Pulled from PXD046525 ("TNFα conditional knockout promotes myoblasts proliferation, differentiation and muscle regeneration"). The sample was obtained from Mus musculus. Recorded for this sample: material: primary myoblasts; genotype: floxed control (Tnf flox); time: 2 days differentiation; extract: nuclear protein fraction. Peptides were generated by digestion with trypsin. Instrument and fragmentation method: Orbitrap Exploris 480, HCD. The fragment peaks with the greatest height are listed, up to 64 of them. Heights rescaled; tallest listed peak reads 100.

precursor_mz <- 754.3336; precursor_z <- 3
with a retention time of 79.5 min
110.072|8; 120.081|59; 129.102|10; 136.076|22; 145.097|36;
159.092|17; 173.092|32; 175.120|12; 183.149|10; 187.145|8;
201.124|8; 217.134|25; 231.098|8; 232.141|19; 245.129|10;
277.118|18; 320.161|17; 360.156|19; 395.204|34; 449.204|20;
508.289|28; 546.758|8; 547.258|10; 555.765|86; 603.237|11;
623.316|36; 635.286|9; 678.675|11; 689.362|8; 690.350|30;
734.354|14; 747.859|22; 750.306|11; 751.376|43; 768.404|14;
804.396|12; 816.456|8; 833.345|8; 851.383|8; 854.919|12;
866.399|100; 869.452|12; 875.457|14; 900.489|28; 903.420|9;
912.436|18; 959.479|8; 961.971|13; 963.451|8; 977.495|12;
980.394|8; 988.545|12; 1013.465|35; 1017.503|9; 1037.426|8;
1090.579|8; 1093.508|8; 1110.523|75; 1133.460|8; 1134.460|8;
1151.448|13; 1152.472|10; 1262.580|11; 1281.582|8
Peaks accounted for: 175.120 (y(1)); 232.141 (y(2)); 395.204 (y(3)); 508.289 (y(4)); 623.316 (y(5)); 751.376 (y(6)); 866.399 (y(7)); 1013.465 (y(8)); 1110.523 (y(9)); 555.765 (y(9)++); 1281.582 (y(11)); 173.092 (b(2)); 320.161 (b(3)); 449.204 (b(4)); 635.286 (b(5)); 750.306 (b(6)); 980.394 (b(8)); 1037.426 (b(9)); 1151.448 (b(10)); 734.354 (y(6)-NH3); 1093.508 (y(9)-NH3); 546.758 (y(9)-H2O++); 547.258 (y(9)-NH3++); 833.345 (b(7)-H2O); 1133.460 (b(10)-H2O); 145.097 (a(2)); 217.134 (int(PF-CO)); 231.098 (int(TE)); 245.129 (int(PF)); 277.118 (int(FE)); 360.156 (int(PFD)); 603.237 (int(PFDQD)); 120.081 (F immonium); 136.076 (Y immonium); 159.092 (W immonium); 1134.460 (b(10)-H2O iso1)
Top hit: TAFEWDTEGNPFDQDIYGR 99%
Mods: none; Elemental formula: C101H137N25O35; Mass error: +3.6 ppm; Cleavages seen: 16 of 18; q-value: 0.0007; Protein's organism: Mus musculus; Neutral mass: 2259.979 Da; Specificity: one end was not made by the enzyme; Stretches of unproven order: T1-A2, T7-E8